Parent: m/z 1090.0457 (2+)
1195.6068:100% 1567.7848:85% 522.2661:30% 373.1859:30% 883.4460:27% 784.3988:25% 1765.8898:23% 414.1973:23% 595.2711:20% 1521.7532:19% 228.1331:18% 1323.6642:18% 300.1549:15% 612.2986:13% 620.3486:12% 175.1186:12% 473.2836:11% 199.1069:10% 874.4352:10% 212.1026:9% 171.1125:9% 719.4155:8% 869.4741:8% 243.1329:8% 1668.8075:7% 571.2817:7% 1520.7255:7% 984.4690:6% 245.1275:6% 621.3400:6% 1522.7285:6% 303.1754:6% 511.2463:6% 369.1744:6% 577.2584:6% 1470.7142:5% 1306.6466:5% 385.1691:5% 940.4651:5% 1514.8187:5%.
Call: ADLNPTPFQPYSEVFGLQR
Conf.: confident
Theoretical neutral mass: 2178.0746 Da; Mass error: +1.0 ppm; Intensity explained: 84%; Bonds covered: 12 of 18; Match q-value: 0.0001; Protein: Chlorophyll a-b binding protein, chloroplastic (AXG93_2284s1010, A0A176VRB8); Order not fixed by the main ion series: A1-L3, P10-E13, G16-L17
Annotated peaks: y10 (1195.6068); y13 (1567.7848); PFQ internal (373.1859); y15^2 (883.4460); y13^2 (784.3988); y15 (1765.8898); b4 (414.1973); b6-NH3 (595.2711); LN internal (228.1331); y11 (1323.6642); b3 (300.1549); b6 (612.2986); y5 (620.3486); y1 (175.1186); y4 (473.2836); PT internal (199.1069); y15-H2O^2 (874.4352); NP internal (212.1026); GL internal (171.1125); y6 (719.4155); y14 (1668.8075); PTPFQ internal (571.2817); b9 (984.4690); PF internal (245.1275); y2 (303.1754); b5 (511.2463); y12 (1470.7142); y11-NH3 (1306.6466); y16^2 (940.4651)

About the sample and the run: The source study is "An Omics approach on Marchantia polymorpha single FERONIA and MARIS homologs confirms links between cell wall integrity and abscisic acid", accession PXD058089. This sample is of Marchantia polymorpha origin. Sample details: run type: fraction series; material: thallus with rhizoids; pooled conditions: Tak-1, Tak-2, Mpfer-1, Mpmri-1; extract: strong cation exchange fractionation; fraction: SCX fraction 6. Proteolytic enzyme: trypsin. Data were collected with HCD fragmentation on Q Exactive Plus.